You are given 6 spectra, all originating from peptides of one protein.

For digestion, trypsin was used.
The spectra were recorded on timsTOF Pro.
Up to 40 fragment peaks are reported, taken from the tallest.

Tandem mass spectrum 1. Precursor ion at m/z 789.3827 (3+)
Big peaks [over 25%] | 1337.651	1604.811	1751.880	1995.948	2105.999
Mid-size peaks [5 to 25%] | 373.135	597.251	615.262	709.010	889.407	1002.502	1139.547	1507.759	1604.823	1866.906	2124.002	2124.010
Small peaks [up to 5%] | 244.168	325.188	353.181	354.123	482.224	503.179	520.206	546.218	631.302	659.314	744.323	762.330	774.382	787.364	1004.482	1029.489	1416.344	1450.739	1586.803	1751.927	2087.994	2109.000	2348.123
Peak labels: 244.168 is y2 +PK; 774.382 is y7; 889.407 is y8 +D; 1002.502 is y9 +L; 1139.547 is y10 +H; 1337.651 is y12 +PT; 1450.739 is y13 +I; 1507.759 is y14 +G; 1604.811 is y15 +P; 1751.880 is y16 +F; 1866.906 is y17 +D; 1995.948 is y18 +E; 2124.010 is y19 +Q; 615.262 is b5; 762.330 is b6 +F; 1029.489 is b9 +PGI; 1586.803 is y15-H2O; 2105.999 is y19-H2O; 353.181 is b3-H2O; 482.224 is b4-H2O; 597.251 is b5-H2O; 744.323 is b6-H2O; 373.135 is int QED; 520.206 is int QEDF
Candidate: EIQEDFPGIPTHLDAAVEC[Carbamidomethyl]PK (confident)

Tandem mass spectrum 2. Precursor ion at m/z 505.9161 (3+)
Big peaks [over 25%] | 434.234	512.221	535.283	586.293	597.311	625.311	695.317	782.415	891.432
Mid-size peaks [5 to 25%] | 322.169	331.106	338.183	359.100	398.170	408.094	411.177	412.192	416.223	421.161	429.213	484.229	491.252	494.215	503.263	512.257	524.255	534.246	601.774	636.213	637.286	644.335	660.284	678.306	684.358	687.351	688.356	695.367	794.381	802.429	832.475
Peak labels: 434.234 is y4; 535.283 is y5 +T; 695.317 is y6 +C[Carbamidomethyl]; 794.381 is y7 +V; 891.432 is y8 +P; 512.221 is b4; 625.311 is b5 +L; 416.223 is y4-H2O; 494.215 is b4-H2O; 484.229 is a4; 597.311 is a5; 338.183 is int SHL; 411.177 is int WSH
Candidate: TWSHLPVC[Carbamidomethyl]TSATR (confident)

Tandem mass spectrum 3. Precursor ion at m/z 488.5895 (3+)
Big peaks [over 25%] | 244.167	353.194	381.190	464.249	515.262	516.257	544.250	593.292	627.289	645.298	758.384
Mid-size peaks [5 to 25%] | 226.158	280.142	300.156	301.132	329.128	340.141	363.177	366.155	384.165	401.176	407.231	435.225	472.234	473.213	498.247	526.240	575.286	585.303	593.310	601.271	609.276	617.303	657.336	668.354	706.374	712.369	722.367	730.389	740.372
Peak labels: 244.167 is y2 +PK; 407.231 is y3 +Y; 464.249 is y4 +G; 593.292 is y5 +E; 706.374 is y6 +I; 381.190 is b4; 544.250 is b5 +Y; 645.298 is b6 +T; 758.384 is b7 +L; 575.286 is y5-H2O; 363.177 is b4-H2O; 526.240 is b5-H2O; 627.289 is b6-H2O; 740.372 is b7-H2O; 353.194 is a4; 516.257 is a5; 617.303 is a6; 730.389 is a7; 280.142 is int AAH; 300.156 is int IEG; 473.213 is int AHYT; 515.262 is int HYTL
Candidate: TAAHYTLIEGYPK (confident)

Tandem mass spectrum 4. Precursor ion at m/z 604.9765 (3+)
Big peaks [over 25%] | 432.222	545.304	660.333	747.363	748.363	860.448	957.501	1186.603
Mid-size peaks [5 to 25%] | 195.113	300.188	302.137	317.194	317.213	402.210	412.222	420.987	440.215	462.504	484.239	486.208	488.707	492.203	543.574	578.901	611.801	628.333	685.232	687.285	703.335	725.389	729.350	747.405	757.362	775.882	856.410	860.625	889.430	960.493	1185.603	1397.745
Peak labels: 317.194 is y3 +AAR; 432.222 is y4 +D; 545.304 is y5 +I; 660.333 is y6 +D; 747.363 is y7 +S; 860.448 is y8 +L; 957.501 is y9 +P; 1185.603 is y11 +PM; 302.137 is b3 +AET; 628.333 is b6 +QVV; 725.389 is b7 +P; 729.350 is y7-H2O; 747.405 is y14-H2O++; 1186.603 is y11 iso1
Candidate: AETQVVPMPLSDIDAAR (confident)

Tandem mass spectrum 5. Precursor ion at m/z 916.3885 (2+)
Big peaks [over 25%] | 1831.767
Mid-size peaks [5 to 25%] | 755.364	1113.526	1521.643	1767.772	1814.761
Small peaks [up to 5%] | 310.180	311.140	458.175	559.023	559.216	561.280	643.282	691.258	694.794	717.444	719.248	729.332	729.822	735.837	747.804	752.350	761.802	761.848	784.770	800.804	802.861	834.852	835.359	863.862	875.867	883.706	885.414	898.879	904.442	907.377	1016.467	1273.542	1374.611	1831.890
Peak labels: 310.180 is y2 +YK; 561.280 is y5 +GGH; 755.364 is y7 +GH; 1016.467 is y9 +NF; 1113.526 is y10 +P; 1273.542 is y11 +C[Carbamidomethyl]; 1374.611 is y12 +T; 1521.643 is y13 +M[Oxidation]; 834.852 is y14++ +F; 311.140 is b2 +YF; 458.175 is b3 +M[Oxidation]; 559.216 is b4 +T; 719.248 is b5 +C[Carbamidomethyl]; 761.802 is b13++; 885.414 is y8-NH3; 802.861 is y14-CH4SO++; 691.258 is a5; 907.377 is precursor-H2O++; 1831.767 is precursor; 835.359 is y14++ iso1
Candidate: YFM[Oxidation]TC[Carbamidomethyl]PNFGHGGHYK (confident)

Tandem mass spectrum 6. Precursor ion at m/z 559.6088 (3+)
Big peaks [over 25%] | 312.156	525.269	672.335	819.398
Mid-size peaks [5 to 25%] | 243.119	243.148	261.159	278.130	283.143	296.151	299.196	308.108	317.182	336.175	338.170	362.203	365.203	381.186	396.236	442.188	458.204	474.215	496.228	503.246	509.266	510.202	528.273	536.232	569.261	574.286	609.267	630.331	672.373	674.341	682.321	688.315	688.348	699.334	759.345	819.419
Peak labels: 261.159 is y2 +NK; 362.203 is y3 +T; 525.269 is y4 +Y; 672.335 is y5 +F; 819.398 is y6 +F; 674.341 is y12++; 474.215 is b5; 688.315 is b7 +VD; 759.345 is b8 +A; 312.156 is b3-H2O; 458.204 is int FFY
Candidate: EVTSGVDAVFFYTNK (confident)

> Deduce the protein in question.
Hemopexin (hpxb, A0A8D0ARE1, Sander lucioperca).

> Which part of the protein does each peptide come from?
EIQEDFPGIPTHLDAAVECPK (145-165), TWSHLPVCTSATR (195-207), YFMTCPNFGHGGHYK (241-255), EVTSGVDAVFFYTNK (304-318), TAAHYTLIEGYPK (332-344), AETQVVPMPLSDIDAAR (387-403).

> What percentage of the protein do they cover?
Coverage = 94/447 residues = 21%.